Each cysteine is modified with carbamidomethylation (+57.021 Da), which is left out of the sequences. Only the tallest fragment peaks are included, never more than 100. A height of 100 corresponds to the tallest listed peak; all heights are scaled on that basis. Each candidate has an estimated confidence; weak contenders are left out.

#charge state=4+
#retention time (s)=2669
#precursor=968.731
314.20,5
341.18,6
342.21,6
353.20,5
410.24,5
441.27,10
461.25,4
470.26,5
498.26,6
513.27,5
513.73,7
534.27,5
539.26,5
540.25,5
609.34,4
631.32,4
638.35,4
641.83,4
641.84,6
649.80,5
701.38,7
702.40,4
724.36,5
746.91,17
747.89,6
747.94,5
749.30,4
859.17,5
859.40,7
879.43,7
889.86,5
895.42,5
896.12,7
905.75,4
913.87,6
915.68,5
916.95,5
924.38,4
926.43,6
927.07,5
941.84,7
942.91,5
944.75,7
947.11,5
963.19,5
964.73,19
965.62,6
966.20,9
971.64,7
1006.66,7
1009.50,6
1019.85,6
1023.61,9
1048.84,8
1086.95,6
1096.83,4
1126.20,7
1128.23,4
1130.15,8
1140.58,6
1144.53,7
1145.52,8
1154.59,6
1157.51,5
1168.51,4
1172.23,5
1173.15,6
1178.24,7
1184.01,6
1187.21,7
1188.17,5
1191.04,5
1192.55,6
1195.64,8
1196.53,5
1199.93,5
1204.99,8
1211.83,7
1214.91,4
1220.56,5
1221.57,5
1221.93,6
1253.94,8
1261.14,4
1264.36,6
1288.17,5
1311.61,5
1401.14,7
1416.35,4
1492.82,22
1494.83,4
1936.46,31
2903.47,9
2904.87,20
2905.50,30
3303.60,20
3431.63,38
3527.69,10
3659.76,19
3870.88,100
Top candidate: LVEVGACSIEEM[Oxidation]PYREGESNIPISPTQINLASSHK (prob. 0.60)
Ion assignments: 342.21 = b3 | 353.20 = y3-H2O | 441.27 = b4 | 641.84 = y12^2 | 746.91 = y14^2 | 1144.53 = y31^3 | 1195.64 = y11 | 1220.56 = y33^3 | 1261.14 = y23-NH3^2 | 1492.82 = y14 | 1936.46 = precursor^2 | 3303.60 = y29 | 3431.63 = y31 | 3659.76 = y33

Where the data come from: Organism(s): Chryseobacterium nematophagum. Peptides were produced with trypsin as the protease. The instrument in this experiment was timsTOF HT.